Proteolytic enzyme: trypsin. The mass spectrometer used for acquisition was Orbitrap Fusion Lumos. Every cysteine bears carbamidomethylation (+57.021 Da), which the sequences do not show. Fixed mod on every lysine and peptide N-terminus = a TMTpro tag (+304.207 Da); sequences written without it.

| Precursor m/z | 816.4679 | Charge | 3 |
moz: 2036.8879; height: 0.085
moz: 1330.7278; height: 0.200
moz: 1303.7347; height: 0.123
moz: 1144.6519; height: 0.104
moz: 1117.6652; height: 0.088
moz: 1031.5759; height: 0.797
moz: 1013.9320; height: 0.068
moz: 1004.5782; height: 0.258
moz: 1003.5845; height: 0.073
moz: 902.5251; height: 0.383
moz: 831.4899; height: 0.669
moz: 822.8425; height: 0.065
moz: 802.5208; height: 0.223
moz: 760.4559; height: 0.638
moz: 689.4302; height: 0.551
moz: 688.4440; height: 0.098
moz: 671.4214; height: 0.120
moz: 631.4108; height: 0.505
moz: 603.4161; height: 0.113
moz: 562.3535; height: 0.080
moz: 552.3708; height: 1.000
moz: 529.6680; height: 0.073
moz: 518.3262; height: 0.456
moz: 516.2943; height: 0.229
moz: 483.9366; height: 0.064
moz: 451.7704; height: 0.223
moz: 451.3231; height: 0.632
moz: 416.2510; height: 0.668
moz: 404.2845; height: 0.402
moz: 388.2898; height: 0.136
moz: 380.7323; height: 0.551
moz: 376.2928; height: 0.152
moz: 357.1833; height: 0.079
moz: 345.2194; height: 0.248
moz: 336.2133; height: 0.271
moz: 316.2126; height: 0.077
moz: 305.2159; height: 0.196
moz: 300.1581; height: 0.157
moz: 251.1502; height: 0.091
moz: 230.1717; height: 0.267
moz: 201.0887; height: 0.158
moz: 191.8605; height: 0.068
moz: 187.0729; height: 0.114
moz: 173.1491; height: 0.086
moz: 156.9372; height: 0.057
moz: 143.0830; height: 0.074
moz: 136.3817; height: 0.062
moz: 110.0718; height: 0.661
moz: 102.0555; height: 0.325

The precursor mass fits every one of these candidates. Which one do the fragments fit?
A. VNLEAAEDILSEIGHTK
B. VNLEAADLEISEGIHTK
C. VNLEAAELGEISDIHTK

C fits best.

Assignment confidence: fairly confident
Marked peaks: 102.0555 = imm. E, 110.0718 = imm. H, 143.0830 = int. AA, 187.0729 = int. GE, 201.0887 = int. EA, 251.1502 = int. IH, 300.1581 = int. ELG, 305.2159 = whole tag, 336.2133 = y(3)-H2O^2, 345.2194 = y(3)^2, 376.2928 = a(1), 404.2845 = b(1), 451.3231 = y(1), 518.3262 = b(2), 552.3708 = y(2), 603.4161 = a(3), 631.4108 = b(3), 671.4214 = y(3)-H2O, 689.4302 = y(3), 760.4559 = b(4), 802.5208 = y(4), 831.4899 = b(5), 902.5251 = b(6), 1003.5845 = a(7), 1004.5782 = y(6), 1031.5759 = b(7), 1117.6652 = y(7), 1144.6519 = b(8), 1303.7347 = y(9), 1330.7278 = b(10)